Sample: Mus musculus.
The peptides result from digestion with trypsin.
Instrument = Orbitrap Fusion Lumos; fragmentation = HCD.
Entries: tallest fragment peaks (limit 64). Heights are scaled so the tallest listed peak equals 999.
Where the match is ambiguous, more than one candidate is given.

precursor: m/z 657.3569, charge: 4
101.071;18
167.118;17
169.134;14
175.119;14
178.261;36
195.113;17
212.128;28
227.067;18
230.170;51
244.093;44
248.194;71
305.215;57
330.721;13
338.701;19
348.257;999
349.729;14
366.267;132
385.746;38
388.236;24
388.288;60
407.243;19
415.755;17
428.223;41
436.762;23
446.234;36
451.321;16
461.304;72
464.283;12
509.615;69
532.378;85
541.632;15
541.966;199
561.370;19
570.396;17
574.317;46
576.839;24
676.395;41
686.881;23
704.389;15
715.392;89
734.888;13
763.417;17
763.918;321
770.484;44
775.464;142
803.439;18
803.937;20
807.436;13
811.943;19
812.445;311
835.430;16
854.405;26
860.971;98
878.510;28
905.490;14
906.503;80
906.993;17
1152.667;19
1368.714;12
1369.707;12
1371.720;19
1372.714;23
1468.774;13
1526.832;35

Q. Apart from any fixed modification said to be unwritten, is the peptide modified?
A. Yes, it has a TMTpro tag on K2 and a TMTpro tag on K17.

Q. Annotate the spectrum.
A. 175.119: y1 +R | 770.484: y3 +YK[+304.2071] | 385.746: y3^2 | 1152.667: y7 | 576.839: y7^2 | 686.881: y9^2 +GY | 715.392: y10^2 +G | 1526.832: y11 +P | 763.918: y11^2 | 509.615: y11^3 | 812.445: y12^2 +P | 541.966: y12^3 | 860.971: y13^2 +P | 574.317: y13^3 | 532.378: b2 +VK[+304.2071] | 330.721: b3^2 +Q | 775.464: b4 +D | 388.236: b4^2 | 906.503: b5 +M | 803.439: y12-H2O^2 | 803.937: y12-NH3^2 | 878.510: a5 | 167.118: int(PP-CO) | 195.113: int(PP) | 244.093: int(QD) | 561.370: int(K[+304.2071]Q) | 676.395: int(K[+304.2071]QD) | 807.436: int(K[+304.2071]QDM) | 101.071: immonium Q | 305.215: whole tag

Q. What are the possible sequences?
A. VK[+304.2071]QDMPPPGGYGPIDYK[+304.2071]R, probability 90%